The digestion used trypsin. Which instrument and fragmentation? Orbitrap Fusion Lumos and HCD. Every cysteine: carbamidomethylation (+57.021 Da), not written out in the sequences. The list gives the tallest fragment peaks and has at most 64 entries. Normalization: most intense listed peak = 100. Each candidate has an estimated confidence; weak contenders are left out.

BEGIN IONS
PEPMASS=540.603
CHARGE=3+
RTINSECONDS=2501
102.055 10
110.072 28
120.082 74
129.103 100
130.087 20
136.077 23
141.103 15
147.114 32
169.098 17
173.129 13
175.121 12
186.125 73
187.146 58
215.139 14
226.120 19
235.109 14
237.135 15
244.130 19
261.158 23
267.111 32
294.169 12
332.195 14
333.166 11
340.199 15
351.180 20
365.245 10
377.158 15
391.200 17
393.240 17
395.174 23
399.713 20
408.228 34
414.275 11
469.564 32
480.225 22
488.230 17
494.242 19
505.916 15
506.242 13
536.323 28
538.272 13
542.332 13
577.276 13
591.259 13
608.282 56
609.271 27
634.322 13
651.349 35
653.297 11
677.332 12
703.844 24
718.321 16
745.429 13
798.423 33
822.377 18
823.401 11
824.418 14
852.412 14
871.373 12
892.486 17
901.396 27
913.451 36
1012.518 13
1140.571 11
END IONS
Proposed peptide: NVHEQVDFDKFNK, 0.99
Mods: none; Calculated monoisotopic mass: 1618.7740 Da; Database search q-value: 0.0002
Assignments:
immonium E	102.055
immonium H	110.072
immonium F	120.082
y_1-H2O	129.103
y_1-NH3	130.087
y_1	147.114
a_2	186.125
int VH	237.135
y_2-NH3	244.130
y_2	261.158
int HE	267.111
b_3-H2O	333.166
b_3	351.180
y_3-NH3	391.200
y_6^2+	399.713
y_3	408.228
y_11^3+	469.564
b_4	480.225
int VHEQ	494.242
y_4	536.323
int FDKF	538.272
b_5-NH3	591.259
b_5	608.282
y_5-NH3	634.322
y_5	651.349
y_11^2+	703.844
y_6	798.423
b_7	822.377
y_7	913.451
y_8	1012.518
y_9	1140.571